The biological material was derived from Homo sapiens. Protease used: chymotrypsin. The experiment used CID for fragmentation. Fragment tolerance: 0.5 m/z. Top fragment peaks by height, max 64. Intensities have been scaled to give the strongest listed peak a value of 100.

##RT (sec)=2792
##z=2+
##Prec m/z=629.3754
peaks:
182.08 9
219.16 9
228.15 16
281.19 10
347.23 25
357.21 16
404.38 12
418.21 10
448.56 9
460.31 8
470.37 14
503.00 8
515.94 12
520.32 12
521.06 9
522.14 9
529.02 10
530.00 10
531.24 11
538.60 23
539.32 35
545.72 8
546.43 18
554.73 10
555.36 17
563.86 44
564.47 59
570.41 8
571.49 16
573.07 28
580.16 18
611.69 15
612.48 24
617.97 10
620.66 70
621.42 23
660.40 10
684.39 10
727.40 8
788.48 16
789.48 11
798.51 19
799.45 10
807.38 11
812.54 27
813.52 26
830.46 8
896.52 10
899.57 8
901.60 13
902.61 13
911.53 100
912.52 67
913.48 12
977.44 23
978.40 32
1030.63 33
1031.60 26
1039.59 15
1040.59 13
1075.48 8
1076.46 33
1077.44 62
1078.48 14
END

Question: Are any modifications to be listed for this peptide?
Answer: No, nothing to report.

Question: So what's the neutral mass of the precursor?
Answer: Taking the proton mass 1.00728 off the m/z and then multiplying by 2 gives 1256.736 Da.

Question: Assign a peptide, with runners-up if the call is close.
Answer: VQELKEAIKSL (confidence 0.99)

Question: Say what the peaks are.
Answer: y2+ = 219.16 | b2+ = 228.15 | y3+ = 347.23 | b3+ = 357.21 | y4+ = 460.31 | b4+ = 470.37 | y9++ = 515.94 | y5+ = 531.24 | b10++ = 563.86 | a5+ = 570.41 | precursor-H2O++ = 620.66 | y6+ = 660.40 | b6+ = 727.40 | y7+ = 788.48 | y7+ iso1 = 789.48 | b7+ = 798.51 | b7+ iso1 = 799.45 | y8+ = 901.60 | b8+ = 911.53 | b8+ iso1 = 912.52 | y9+ = 1030.63 | y9+ iso1 = 1031.60 | b9+ = 1039.59

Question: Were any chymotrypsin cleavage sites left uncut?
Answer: 1 in total, after L4.

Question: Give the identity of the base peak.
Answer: The peak at m/z 911.53 is the ion b8+, which here means the first 8 residues (VQELKEAI), charge 1+.

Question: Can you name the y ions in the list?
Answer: y2, y3, y4, y5, y6, y7, y8 and y9.